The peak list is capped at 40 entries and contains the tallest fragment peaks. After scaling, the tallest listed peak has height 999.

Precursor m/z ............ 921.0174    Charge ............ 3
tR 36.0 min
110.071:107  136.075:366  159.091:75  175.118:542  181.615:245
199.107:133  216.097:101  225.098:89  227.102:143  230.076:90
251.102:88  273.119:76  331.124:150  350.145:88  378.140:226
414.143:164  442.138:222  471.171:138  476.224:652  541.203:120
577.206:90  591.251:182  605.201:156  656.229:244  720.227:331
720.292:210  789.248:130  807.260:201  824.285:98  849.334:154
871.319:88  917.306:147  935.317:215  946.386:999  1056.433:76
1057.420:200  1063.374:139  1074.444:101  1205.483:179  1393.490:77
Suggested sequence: [Acetyl]-M[Oxidation]DHYDSQQTNDYMQPEEDWDR
P(correct): 99%
Other contenders: none
Monoisotopic mass: 2760.0340 Da
Bonds covered: 15 of 20
Species: Homo sapiens
Precursor neutral mass: 2760.030 Da
Annotated peaks: imm(H) = 110.071 | imm(Y) = 136.075 | imm(W) = 159.091 | y1 = 175.118 | int PE-CO = 199.107 | int SQ = 216.097 | int PE = 227.102 | int ND = 230.076 | y2-NH3 = 273.119 | int DSQ = 331.124 | b3-CH4SO = 378.140 | a3 = 414.143 | b3 = 442.138 | int PEED = 471.171 | y3 = 476.224 | b4-CH4SO = 541.203 | a4 = 577.206 | y4 = 591.251 | b4 = 605.201 | b5-CH4SO = 656.229 | b5 = 720.227 | y5 = 720.292 | b6-H2O = 789.248 | b6 = 807.260 | y6 = 849.334 | b7-CH4SO = 871.319 | b7-H2O = 917.306 | b7 = 935.317 | y7 = 946.386 | y8-H2O = 1056.433 | y8-NH3 = 1057.420 | b8 = 1063.374 | y8 = 1074.444 | y9 = 1205.483 | b11 = 1393.490

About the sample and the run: The sample analysed here came from Homo sapiens. The study asks how inhibition of Aurora kinase B with barasertib changes protein phosphorylation in wild-type and Cdh1 mutant RPE1 cells. Conditions were multiplexed with TMT16 labelling, and phosphopeptides were enriched and analysed; both runs hold the pooled labelled mix. Conditions of this sample: strain: RPE1; material: cells; tmt mix: wild type and Cdh1 mutant, barasertib and untreated. Digestion protease: trypsin. The peptide ions were fragmented by HCD; the mass spectrometer was Orbitrap Eclipse.